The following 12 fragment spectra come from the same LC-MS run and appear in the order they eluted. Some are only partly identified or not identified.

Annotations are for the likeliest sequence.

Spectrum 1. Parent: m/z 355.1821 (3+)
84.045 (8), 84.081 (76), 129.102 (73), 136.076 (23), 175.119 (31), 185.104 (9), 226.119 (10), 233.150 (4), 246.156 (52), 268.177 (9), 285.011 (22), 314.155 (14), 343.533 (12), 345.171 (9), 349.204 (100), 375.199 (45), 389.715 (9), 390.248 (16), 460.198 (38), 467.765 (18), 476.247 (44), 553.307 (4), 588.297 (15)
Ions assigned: 175.119 -> y1 | 246.156 -> y2 | 375.199 -> y3 | 476.247 -> y4 | 345.171 -> b3 | 460.198 -> b4 | 588.297 -> b5 | 84.045 -> imm E-H2O | 84.081 -> imm K-NH3
Suggested sequence: RMGDKTEAR [0.99]
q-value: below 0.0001

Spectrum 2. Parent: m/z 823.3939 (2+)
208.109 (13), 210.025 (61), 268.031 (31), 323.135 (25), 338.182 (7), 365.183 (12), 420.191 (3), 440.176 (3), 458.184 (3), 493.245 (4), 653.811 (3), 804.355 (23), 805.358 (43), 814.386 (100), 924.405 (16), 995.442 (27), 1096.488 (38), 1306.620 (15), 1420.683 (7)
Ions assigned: 338.182 -> y2 | 924.405 -> y7 | 995.442 -> y8 | 1096.488 -> y9 | 1306.620 -> y11 | 653.811 -> y11++ | 208.109 -> b2-H2O | 323.135 -> b3-NH3 | 420.191 -> b4-NH3 | 814.386 -> prec-H2O++ | 458.184 -> int(AEQE)
Suggested sequence: QPNPLTAEQEAEYR [0.90]
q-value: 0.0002

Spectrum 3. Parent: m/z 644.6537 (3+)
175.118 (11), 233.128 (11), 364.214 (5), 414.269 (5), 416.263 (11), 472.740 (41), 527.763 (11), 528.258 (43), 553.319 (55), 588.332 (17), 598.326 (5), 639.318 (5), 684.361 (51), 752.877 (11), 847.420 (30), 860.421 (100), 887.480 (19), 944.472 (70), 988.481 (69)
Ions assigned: 175.118 -> y1 | 416.263 -> y3 | 553.319 -> y4 | 684.361 -> y5 | 847.420 -> y6 | 944.472 -> y7 | 472.740 -> y7++ | 598.326 -> b6 | 860.421 -> b8 | 988.481 -> b9 | 528.258 -> y8-NH3++
Suggested sequence: AALRGEFDQPYMHQLR [0.99]
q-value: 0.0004

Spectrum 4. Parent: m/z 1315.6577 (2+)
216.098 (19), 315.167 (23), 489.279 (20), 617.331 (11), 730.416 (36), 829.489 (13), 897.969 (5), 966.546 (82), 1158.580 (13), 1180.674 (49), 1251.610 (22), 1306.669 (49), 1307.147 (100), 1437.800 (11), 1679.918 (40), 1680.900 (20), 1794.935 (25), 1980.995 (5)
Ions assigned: 489.279 -> y4 | 617.331 -> y5 | 730.416 -> y6 | 829.489 -> y7 | 966.546 -> y8 | 1180.674 -> y10 | 1437.800 -> y13 | 1679.918 -> y15 | 1794.935 -> y16 | 897.969 -> y16++ | 1980.995 -> y18 | 1158.580 -> y21++ | 216.098 -> b2 | 315.167 -> b3 | 1306.669 -> prec-H2O++ | 1307.147 -> prec-NH3++
Suggested sequence: SQVFSTADDNQSAVTIHVLQGERK [0.99]
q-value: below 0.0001

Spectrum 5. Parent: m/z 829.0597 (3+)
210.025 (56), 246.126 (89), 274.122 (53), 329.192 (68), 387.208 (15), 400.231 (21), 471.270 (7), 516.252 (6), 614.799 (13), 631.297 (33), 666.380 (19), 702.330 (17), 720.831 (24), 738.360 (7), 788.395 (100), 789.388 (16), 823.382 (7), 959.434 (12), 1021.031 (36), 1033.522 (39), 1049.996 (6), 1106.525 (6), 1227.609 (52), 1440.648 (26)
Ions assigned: 788.395 -> y7 | 614.799 -> y11++ | 1440.648 -> y13 | 720.831 -> y13++ | 1049.996 -> y18++ | 1106.525 -> y19++ | 274.122 -> b2 | 387.208 -> b3 | 516.252 -> b4 | 246.126 -> a2 | 823.382 -> prec-NH3+++
Suggested sequence: C(+57.02)LLELC(+57.02)KQPDAMTHPDGMQIK [0.90]
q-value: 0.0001

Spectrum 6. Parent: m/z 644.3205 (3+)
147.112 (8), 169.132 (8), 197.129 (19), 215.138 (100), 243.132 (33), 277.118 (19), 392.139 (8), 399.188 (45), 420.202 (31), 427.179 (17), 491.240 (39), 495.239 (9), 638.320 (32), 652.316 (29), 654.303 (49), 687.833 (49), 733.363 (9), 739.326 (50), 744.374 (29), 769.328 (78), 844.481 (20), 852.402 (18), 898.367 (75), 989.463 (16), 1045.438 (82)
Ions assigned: 147.112 -> y1 | 739.326 -> y7 | 852.402 -> y8 | 989.463 -> y9 | 495.239 -> y9++ | 652.316 -> y13++ | 687.833 -> y14++ | 744.374 -> y15++ | 427.179 -> b4-NH3 | 638.320 -> prec-H2O+++
Suggested sequence: QSDILATGGVHIGGTDFDK [0.90]
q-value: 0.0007
Likely co-fragmented peptide: ELFEDYAGGMR, 2+, precursor 644.29. Ions: 243.132 -> b2 | 420.202 -> y4 | 491.240 -> y5 | 654.303 -> y6 | 769.328 -> y7 | 898.367 -> y8 | 1045.438 -> y9

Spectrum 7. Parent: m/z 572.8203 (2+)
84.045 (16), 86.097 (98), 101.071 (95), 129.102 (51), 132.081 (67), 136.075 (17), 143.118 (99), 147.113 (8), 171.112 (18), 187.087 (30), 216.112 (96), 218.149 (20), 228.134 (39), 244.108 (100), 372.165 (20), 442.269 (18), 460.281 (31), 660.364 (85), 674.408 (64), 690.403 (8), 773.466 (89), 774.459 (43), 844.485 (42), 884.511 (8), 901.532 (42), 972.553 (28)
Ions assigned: 147.113 -> y1 | 218.149 -> y2 | 460.281 -> y4 | 674.408 -> y6 | 773.466 -> y7 | 901.532 -> y8 | 244.108 -> b2 | 372.165 -> b3 | 129.102 -> y1-H2O | 442.269 -> y4-H2O | 884.511 -> y8-NH3 | 216.112 -> a2 | 228.134 -> int(QV) | 84.045 -> imm E-H2O | 86.097 -> imm L/I | 101.071 -> imm Q
Suggested sequence: GWQVTLLEAK [0.99]
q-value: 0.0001

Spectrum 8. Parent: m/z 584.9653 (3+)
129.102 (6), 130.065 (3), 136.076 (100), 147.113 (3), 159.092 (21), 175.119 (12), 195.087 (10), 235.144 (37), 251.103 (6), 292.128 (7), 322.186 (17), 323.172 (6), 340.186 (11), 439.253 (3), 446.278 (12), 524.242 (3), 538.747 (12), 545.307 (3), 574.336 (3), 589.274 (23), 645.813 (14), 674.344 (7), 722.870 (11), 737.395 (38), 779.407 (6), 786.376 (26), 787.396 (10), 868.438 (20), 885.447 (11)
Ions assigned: 147.113 -> y1 | 446.278 -> y3 | 574.336 -> y4 | 737.395 -> y5 | 868.438 -> y6 | 786.376 -> b7 | 885.447 -> b8 | 129.102 -> y1-H2O | 235.144 -> a2 | 195.087 -> int(GH) | 292.128 -> int(YQ) | 136.076 -> imm Y | 159.092 -> imm W
Suggested sequence: YVGHTIDVMYQWLK [0.90]
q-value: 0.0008

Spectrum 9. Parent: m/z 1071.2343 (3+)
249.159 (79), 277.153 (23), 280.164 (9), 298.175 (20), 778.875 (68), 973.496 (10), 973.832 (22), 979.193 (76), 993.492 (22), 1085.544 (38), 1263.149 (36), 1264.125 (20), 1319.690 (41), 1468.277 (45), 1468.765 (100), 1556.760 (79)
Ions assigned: 1556.760 -> y15 | 778.875 -> y15++ | 993.492 -> y19++ | 1085.544 -> y21++ | 1468.277 -> y28++ | 277.153 -> b2 | 1263.149 -> b23++ | 1319.690 -> b24++ | 249.159 -> a2 | 280.164 -> int(PSI-H2O) | 298.175 -> int(PSI)
Suggested sequence: LYPSILNQIAIAKTEPGDENNQDISALVGK [0.60]; else other [0.40]

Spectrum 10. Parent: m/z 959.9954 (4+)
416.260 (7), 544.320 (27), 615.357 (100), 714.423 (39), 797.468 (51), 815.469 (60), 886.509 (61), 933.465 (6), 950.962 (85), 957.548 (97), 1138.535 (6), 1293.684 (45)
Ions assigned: 416.260 -> y3 | 544.320 -> y4 | 615.357 -> y5 | 714.423 -> y6 | 815.469 -> y7 | 886.509 -> y8 | 957.548 -> y9 | 797.468 -> b7 | 1293.684 -> b13
Suggested sequence: KIWVGNVPVGGDAPIAVQSMTNTDTNDVAATVAQIQR [0.90]
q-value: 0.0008

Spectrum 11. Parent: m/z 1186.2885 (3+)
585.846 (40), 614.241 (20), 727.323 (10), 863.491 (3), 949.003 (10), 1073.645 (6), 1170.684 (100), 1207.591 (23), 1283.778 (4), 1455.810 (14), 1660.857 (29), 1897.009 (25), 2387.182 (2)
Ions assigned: 863.491 -> y8 | 1073.645 -> y10 | 1170.684 -> y11 | 585.846 -> y11++ | 1283.778 -> y12 | 1455.810 -> y14 | 1897.009 -> y18 | 949.003 -> y18++ | 1207.591 -> b11 | 1660.857 -> b16 | 2387.182 -> b23 | 614.241 -> int(PESQGD)
Suggested sequence: EFYKPLETGAAPATALPESQGDIPPLGYALAQLK [0.60]; else other [0.40]

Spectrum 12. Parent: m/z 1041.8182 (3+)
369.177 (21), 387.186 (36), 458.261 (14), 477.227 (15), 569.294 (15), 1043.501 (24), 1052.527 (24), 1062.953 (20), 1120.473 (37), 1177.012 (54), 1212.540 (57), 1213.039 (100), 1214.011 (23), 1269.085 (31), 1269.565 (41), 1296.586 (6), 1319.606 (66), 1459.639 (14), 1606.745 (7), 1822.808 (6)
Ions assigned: 477.227 -> y5 | 1052.527 -> y10 | 1296.586 -> y12 | 1606.745 -> y14 | 1822.808 -> y16 | 1062.953 -> y19++ | 1120.473 -> y20++ | 1177.012 -> y21++ | 1212.540 -> y22++ | 1269.085 -> y23++ | 1319.606 -> y24++ | 387.186 -> b4 | 369.177 -> b4-H2O | 569.294 -> b6-H2O | 1213.039 -> y22++ isotope
Suggested sequence: LGTDVTLALDC(+57.02)AASEFYEDGKYNLSGEGK [0.90]
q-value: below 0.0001

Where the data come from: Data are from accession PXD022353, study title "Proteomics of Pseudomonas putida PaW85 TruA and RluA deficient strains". Taxonomy: Pseudomonas putida KT2440. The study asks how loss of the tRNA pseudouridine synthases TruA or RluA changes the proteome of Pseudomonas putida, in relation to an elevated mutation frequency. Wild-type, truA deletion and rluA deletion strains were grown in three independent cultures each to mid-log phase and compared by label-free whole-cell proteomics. Sample details: strain: PaW85 (KT2440 isogenic); material: whole cells; genotype: truA deletion; medium: M9 glucose + casamino acids; time: mid-log phase. Cleavage enzyme: trypsin. Spectrometer: LTQ Orbitrap XL.